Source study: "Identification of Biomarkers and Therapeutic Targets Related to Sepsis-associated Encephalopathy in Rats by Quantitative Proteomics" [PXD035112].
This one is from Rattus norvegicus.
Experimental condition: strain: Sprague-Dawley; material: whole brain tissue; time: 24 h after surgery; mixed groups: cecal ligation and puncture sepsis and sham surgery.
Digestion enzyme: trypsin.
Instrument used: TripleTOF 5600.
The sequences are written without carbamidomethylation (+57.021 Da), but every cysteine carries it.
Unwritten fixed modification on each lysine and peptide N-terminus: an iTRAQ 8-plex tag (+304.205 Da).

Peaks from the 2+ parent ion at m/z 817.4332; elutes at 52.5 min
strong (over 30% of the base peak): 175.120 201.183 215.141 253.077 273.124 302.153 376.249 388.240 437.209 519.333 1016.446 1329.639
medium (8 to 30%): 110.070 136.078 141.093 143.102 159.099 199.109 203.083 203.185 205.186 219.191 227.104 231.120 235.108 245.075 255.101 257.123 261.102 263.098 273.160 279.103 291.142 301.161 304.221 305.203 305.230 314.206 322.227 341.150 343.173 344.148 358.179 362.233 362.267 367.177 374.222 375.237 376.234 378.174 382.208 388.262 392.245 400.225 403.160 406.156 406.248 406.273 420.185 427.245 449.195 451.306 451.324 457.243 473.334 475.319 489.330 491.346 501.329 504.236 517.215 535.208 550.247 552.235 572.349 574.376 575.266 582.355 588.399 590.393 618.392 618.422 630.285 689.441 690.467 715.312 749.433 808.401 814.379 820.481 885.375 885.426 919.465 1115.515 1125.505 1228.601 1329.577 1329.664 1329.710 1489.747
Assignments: 437.21 (y3+), 175.12 (y1+), 302.15 (internal VMA), 1016.45 (y8+), 273.12 (y2-NH3+), 535.21 (y4-NH3+), 1228.60 (y10+), 420.19 (y3-NH3+), 1115.52 (y9+), 820.48 (b5+), 501.33 (b2-H2O+), 814.38 (y6+), 552.24 (y4+), 136.08 (imm Y), 618.42 (b3+), 491.35 (a2+), 715.31 (y5+), 885.43 (y7+)
Candidate sequences:
- TLVMAVYDFDR (confident, 99%)
PTMs: only the fixed ones | Calculated monoisotopic mass: 1632.8488 Da | Explained intensity: 25% | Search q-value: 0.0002 | Measured neutral mass: 1632.852 Da